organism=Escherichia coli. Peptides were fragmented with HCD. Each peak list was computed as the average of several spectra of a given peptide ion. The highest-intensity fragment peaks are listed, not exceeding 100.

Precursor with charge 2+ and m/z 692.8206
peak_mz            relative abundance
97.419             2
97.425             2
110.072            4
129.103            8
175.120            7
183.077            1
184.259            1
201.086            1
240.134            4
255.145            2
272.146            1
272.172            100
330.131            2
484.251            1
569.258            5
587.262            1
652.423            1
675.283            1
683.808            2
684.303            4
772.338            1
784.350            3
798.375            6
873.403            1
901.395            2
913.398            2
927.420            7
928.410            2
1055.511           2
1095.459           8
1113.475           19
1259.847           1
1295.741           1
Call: Q(deam)AEKEGQEPDPR
Probability correct: 0.99
Modifications: deamidation on Q1 | Calculated mass: 1383.6266 Da | Share of listed intensity explained: 85% | Source protein: Phosphoenolpyruvate carboxylase (ppc, P00864)
Peak labels:
- y1, 175.120
- y2, 272.172
- y4, 484.251
- y7, 798.375
- y8, 927.420
- y9, 1055.511
- b2, 201.086
- b3, 330.131
- b5, 587.262
- b7, 772.338
- b8, 901.395
- b10, 1113.475
- y2-NH3, 255.145
- b2-H2O, 183.077
- b5-H2O, 569.258
- b10-H2O, 1095.459
- a8, 873.403
- precursor-H2O 2+, 683.808
- precursor-NH3 2+, 684.303
- y8 isotope, 928.410